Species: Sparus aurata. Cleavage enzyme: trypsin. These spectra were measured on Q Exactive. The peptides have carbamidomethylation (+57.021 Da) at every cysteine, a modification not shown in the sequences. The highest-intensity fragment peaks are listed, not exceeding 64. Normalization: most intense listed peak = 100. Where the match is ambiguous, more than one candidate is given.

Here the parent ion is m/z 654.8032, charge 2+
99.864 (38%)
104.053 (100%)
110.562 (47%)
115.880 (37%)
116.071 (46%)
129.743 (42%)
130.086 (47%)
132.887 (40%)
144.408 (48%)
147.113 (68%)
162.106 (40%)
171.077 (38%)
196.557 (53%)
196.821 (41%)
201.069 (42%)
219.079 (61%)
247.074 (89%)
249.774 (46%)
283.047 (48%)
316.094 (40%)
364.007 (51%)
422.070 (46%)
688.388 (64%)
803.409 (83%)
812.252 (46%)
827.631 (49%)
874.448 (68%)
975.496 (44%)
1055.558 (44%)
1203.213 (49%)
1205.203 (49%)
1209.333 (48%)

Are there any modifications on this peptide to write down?
Yes (deamidation on N6).

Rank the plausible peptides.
{"MDSTAN(deam)EIEAVK": "98%"}

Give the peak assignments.
imm(M): 104.053
y1-NH3: 130.086
y1: 147.113
a2: 219.079
b2: 247.074
b3-H2O: 316.094
y6: 688.388
y7: 803.409
y8: 874.448
y9: 975.496

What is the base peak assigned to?
m/z: 104.053 | Ion: imm(M) | Description: the immonium ion of methionine

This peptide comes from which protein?
Protein disulfide-isomerase (P4HB, A0A671TNP4), residues 423 to 434.

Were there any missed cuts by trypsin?
Count: 0.

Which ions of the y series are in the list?
y1, y6, y7, y8 and y9.